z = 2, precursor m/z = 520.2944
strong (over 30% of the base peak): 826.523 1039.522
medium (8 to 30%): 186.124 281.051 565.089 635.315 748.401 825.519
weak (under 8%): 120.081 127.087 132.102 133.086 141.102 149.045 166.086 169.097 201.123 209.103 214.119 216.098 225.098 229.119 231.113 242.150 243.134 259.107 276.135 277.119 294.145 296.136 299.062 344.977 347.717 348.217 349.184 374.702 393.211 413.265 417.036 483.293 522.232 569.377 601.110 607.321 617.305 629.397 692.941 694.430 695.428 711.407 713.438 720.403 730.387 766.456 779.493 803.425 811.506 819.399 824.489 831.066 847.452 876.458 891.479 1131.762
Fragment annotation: 132.102 (y1), 216.098 (b2), 242.150 (y4++), 483.293 (y4), 711.407 (y6), 824.489 (y7)
Match: SQLIDTHLL (55%)
Precursor neutral mass: 1038.574 Da

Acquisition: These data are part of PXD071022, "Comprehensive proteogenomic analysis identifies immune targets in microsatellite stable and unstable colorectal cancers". Taxon: Homo sapiens. Experimental condition: material: primary tumor tissue (colon); clinical group: colorectal adenocarcinoma; extract: HLA class I peptides (W6/32 immunoprecipitation). The samples were not digested with a protease. MS instrument: Orbitrap Ascend.